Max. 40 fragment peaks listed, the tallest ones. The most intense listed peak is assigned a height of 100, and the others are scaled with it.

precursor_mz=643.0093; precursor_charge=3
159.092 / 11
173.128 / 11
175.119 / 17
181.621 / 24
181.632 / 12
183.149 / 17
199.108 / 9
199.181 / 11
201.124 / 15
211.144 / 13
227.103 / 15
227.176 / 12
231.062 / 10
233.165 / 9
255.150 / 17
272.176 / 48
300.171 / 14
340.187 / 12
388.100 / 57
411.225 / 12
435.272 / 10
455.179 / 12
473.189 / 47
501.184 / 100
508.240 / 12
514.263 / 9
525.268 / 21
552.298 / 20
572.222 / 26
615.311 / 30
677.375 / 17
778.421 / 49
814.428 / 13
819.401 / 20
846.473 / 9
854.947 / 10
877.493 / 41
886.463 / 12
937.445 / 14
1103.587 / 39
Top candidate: WLPLEANPEVTNQFLR (0.90)
Modifications: none
Molecular formula: C89H135N23O25
Monoisotopic mass: 1925.9999 Da
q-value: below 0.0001
Taxon: Cricetulus griseus
Marked peaks:
159.092 / 11 [imm W]
173.128 / 11 [unassigned]
175.119 / 17 [y1+]
181.621 / 24 [unassigned]
181.632 / 12 [unassigned]
183.149 / 17 [unassigned]
199.108 / 9 [unassigned]
199.181 / 11 [unassigned]
201.124 / 15 [unassigned]
211.144 / 13 [unassigned]
227.103 / 15 [unassigned]
227.176 / 12 [unassigned]
231.062 / 10 [unassigned]
233.165 / 9 [unassigned]
255.150 / 17 [unassigned]
272.176 / 48 [a2+]
300.171 / 14 [b2+]
340.187 / 12 [int(PLE)]
388.100 / 57 [unassigned]
411.225 / 12 [int(PLEA)]
435.272 / 10 [y3+]
455.179 / 12 [unassigned]
473.189 / 47 [unassigned]
501.184 / 100 [unassigned]
508.240 / 12 [unassigned]
514.263 / 9 [unassigned]
525.268 / 21 [int(PLEAN)]
552.298 / 20 [y9++]
572.222 / 26 [unassigned]
615.311 / 30 [unassigned]
677.375 / 17 [y5+]
778.421 / 49 [y6+]
814.428 / 13 [y14++]
819.401 / 20 [unassigned]
846.473 / 9 [unassigned]
854.947 / 10 [unassigned]
877.493 / 41 [y7+]
886.463 / 12 [unassigned]
937.445 / 14 [unassigned]
1103.587 / 39 [y9+]

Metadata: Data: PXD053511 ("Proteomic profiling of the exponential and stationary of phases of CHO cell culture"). Organism of origin: Cricetulus griseus. A non-antibody-producing CHO-K1GS cell line was grown in shake flasks to compare the proteome of exponential and stationary growth phases. Cells were harvested at 96 h (exponential, n = 4 flasks) and at 168 h (stationary, n = 4 flasks) after seeding. Conditions of this sample: strain: CHO-K1GS (non-antibody producing); material: cell pellet; medium: CD FortiCHO with 4 mM L-glutamine; treatment: cycloheximide before harvest; dose: 100 µg/ml for 5 min; time: 96 h (exponential phase). Digest: trypsin. These are HCD spectra acquired on Orbitrap Eclipse.